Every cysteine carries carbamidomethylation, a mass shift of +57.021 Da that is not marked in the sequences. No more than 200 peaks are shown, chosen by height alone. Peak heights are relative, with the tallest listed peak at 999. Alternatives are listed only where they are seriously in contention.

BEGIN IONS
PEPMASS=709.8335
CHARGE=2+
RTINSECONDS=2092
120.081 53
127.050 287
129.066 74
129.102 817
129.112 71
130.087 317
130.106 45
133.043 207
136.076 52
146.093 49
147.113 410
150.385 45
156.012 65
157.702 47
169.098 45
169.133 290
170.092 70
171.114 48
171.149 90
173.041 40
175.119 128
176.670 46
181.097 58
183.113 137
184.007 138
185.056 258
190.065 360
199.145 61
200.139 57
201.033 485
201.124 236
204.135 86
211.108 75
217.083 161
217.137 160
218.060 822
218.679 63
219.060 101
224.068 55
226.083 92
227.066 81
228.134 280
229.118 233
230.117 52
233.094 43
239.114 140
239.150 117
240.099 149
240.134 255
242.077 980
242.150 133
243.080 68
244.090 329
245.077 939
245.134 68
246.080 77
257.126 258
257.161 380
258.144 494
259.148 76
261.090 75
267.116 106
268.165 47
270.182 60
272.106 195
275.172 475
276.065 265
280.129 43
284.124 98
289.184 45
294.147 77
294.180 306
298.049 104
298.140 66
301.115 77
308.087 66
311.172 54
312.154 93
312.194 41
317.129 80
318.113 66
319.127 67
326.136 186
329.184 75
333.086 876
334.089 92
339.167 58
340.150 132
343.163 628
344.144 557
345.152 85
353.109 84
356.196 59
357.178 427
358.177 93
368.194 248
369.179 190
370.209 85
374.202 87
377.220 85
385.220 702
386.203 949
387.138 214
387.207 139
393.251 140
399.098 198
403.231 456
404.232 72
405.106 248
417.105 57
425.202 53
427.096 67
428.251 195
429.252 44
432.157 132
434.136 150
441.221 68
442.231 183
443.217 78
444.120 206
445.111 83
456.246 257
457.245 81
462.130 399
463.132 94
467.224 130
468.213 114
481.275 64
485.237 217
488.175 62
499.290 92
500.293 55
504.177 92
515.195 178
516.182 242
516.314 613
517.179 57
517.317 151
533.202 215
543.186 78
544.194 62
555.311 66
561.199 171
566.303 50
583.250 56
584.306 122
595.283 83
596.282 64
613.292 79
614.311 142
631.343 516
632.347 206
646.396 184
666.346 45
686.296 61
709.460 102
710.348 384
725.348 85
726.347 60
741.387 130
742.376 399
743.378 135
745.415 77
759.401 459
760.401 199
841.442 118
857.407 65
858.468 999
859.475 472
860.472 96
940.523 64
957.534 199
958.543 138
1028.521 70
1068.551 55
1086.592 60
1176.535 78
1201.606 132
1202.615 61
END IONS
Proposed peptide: GCDEVVQDIQQK
ID confidence: 99%
Runners-up: n/a
PTMs: only the fixed ones
Molecular formula: C57H95N17O23S
Calculated monoisotopic mass: 1417.6507 Da
Share of listed intensity explained: 53%
Protein match: Exported protein (PMI1290, B4EVY1)
Species: Proteus mirabilis
Measured neutral mass: 1417.652 Da
Termini: one end was not made by the enzyme
Order not shown by the fragments: G1-C2
Ions assigned: 129.10 (y1-H2O); 130.09 (y1-NH3); 130.11 (y1-H2O+i); 133.04 (immonium C(cam)); 147.11 (y1); 190.07 (a2); 218.06 (b2); 257.16 (y2-H2O); 258.14 (y2-NH3); 259.15 (y2-NH3+i); 275.17 (y2); 326.14 (DEV-H2O internal); 333.09 (b3); 334.09 (b3+i); 343.16 (VQD internal); 344.14 (DEV internal); 357.18 (QDI internal); 370.21 (IQQ internal); 385.22 (y3-H2O); 386.20 (y3-NH3); 387.21 (y3-NH3+i); 403.23 (y3); 404.23 (y3+i); 405.11 (CDE internal); 434.14 (a4); 442.23 (VVQD internal); 443.22 (DEVV internal); 444.12 (b4-H2O); 456.25 (EVVQ internal); 457.25 (EVVQ internal+i); 462.13 (b4); 463.13 (b4+i); 485.24 (QDIQ internal); 499.29 (y4-NH3); 500.29 (y4-NH3+i); 504.18 (CDEV internal); 516.31 (y4); 517.32 (y4+i); 533.20 (a5); 543.19 (b5-H2O); 561.20 (b5); 614.31 (y5-NH3); 631.34 (y5); 632.35 (y5+i); 741.39 (y6-H2O); 742.38 (y6-NH3); 743.38 (y6-NH3+i); 759.40 (y6); 760.40 (y6+i); 841.44 (y7-NH3); 858.47 (y7); 859.48 (y7+i); 860.47 (y7+2i); 957.53 (y8); 958.54 (y8+i); 1201.61 (y10); 1202.62 (y10+i)

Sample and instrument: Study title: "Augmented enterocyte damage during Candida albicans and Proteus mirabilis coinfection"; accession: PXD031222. Organisms in this study: Candida albicans and Proteus mirabilis HI4320. Experimental condition: strain: HI4320; medium: KBM cell culture medium; treatment: none (unconditioned medium); time: 5 h. The peptides come from proteins digested with trypsin. Acquisition was done on Q Exactive HF.